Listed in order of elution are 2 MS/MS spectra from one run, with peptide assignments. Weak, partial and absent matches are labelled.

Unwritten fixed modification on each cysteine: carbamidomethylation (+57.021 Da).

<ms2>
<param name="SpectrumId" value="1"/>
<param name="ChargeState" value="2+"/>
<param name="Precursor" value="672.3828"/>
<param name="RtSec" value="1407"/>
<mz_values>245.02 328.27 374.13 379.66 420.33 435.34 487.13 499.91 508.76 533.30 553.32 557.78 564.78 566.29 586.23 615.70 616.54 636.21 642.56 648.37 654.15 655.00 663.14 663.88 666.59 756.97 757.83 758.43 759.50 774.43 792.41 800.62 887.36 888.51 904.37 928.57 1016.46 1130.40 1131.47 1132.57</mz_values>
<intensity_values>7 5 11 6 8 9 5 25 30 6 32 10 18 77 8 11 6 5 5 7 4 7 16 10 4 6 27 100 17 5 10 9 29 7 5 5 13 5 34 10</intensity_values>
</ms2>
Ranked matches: no confident match

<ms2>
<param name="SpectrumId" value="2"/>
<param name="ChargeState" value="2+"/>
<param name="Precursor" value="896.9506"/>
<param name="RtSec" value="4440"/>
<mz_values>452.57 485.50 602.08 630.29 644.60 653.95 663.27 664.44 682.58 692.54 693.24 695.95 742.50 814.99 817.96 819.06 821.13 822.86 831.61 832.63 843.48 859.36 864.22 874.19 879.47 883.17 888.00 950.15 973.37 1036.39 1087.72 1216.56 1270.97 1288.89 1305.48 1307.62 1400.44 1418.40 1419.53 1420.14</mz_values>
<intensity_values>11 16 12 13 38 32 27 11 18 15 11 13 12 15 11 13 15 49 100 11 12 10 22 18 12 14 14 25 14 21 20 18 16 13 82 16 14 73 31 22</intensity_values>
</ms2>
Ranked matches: no reliable match

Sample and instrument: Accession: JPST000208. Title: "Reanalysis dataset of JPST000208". The biological material was derived from Homo sapiens. Conditions of this sample: material: cultured cells; health: colorectal cancer; mixed cell lines: SW480 (non-metastatic) and SW620 (metastatic). The proteins were cleaved with trypsin. Instrument of acquisition: LTQ Orbitrap Velos. Fragments were measured at unit resolution, so match them within 0.5 m/z.